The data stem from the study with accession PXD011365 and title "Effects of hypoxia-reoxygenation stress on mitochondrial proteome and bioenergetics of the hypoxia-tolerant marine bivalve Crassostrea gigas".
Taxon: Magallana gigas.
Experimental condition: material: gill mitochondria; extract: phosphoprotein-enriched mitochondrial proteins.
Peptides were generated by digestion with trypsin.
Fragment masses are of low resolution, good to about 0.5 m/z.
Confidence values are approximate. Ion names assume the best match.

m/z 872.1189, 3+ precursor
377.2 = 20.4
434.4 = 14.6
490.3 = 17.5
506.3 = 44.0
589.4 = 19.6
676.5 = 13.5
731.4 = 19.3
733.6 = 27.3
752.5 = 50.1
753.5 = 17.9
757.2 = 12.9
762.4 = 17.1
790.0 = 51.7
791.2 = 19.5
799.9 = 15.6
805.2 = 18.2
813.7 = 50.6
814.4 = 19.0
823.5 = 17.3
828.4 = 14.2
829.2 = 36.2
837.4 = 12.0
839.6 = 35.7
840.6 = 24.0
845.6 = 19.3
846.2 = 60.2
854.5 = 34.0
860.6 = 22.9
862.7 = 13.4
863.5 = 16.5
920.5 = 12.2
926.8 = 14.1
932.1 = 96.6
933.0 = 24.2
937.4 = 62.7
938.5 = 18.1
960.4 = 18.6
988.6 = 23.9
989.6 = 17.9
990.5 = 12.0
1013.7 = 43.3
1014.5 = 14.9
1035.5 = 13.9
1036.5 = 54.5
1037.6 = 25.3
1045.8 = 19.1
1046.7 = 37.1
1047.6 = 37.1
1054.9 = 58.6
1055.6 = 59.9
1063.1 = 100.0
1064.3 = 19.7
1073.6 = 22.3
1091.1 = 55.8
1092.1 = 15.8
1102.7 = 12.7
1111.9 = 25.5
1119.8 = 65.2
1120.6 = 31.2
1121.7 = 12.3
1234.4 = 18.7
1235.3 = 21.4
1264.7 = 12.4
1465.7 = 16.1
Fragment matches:
- y(3), 377.2
- y(4), 490.3
- y(5), 589.4
- y(6), 752.5
- y(7), 823.5
- y(8), 937.4
- y(9), 1036.5
- y(11), 1264.7
- y(19)(2+), 1054.9
- y(20)(2+), 1111.9
- b(5), 506.3
- b(8), 731.4
- b(14), 1465.7
- b(14)(2+), 733.6
- b(15)(2+), 790.0
- b(16)(2+), 839.6
- b(18)(2+), 932.1
- b(19)(2+), 1013.7
- b(20)(2+), 1063.1
- b(21)(2+), 1119.8
- y(8)-NH3, 920.5
- y(20)-H2O(2+), 1102.7
- y(6) M+1, 753.5
- y(8) M+1, 938.5
- y(9) M+1, 1037.6
Candidate: TGAYLPGAYEEVVDIVNAYVLTEK (prob. 90%)
Monoisotopic mass: 2613.3214 Da | Intensity explained: 50% | Protein match: Major vault protein (CGI_10024475, K1QQR1) | Position in protein: 203-226 | Protein's organism: Magallana gigas | Observed mass: 2613.335 Da | Residues the ladder does not order: T1-Y4, P6-A8, Y9-V13, T22-K24